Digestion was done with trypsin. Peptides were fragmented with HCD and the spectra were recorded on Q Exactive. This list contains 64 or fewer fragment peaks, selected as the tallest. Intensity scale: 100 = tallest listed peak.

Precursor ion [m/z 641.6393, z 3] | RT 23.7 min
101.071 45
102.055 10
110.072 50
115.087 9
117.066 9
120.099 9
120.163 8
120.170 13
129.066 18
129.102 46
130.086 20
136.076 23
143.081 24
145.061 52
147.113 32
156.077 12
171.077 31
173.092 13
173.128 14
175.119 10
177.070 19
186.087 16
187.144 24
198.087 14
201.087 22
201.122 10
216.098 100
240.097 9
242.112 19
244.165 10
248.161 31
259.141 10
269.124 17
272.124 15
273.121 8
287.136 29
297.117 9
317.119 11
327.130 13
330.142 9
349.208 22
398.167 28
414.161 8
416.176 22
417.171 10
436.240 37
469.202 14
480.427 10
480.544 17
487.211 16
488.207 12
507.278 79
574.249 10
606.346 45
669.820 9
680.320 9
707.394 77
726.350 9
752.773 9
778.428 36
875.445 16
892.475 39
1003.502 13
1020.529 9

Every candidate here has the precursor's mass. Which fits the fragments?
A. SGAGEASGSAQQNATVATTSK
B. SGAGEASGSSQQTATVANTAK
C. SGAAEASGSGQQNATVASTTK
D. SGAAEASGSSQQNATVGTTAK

C, i.e. SGAAEASGSGQQNATVASTTK. In terms of matched b and y ions, the counts are 11 for A, 4 for B, 16 for C and 7 for D.

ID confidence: 99%
Fragment ions: 101.07 -> imm. Q, 102.06 -> imm. E, 115.09 -> internal AA-CO, 117.07 -> a2, 129.07 -> internal GA, 129.10 -> y1-H2O, 130.09 -> y1-NH3, 143.08 -> internal AA, 145.06 -> b2, 147.11 -> y1, 173.09 -> internal AT, 173.13 -> internal TV-CO, 186.09 -> internal GQ, 198.09 -> b3-H2O, 201.09 -> internal AE, 201.12 -> internal TV, 216.10 -> b3, 248.16 -> y2, 259.14 -> a4, 269.12 -> b4-H2O, 272.12 -> internal AAE, 273.12 -> internal SGQ, 287.14 -> b4, 330.14 -> internal GSGQ, 349.21 -> y3, 398.17 -> b5-H2O, 416.18 -> b5, 436.24 -> y4, 469.20 -> b6-H2O, 487.21 -> b6, 507.28 -> y5, 574.25 -> b7, 606.35 -> y6, 707.39 -> y7, 778.43 -> y8, 875.45 -> y9-NH3, 892.48 -> y9, 1003.50 -> y10-NH3, 1020.53 -> y10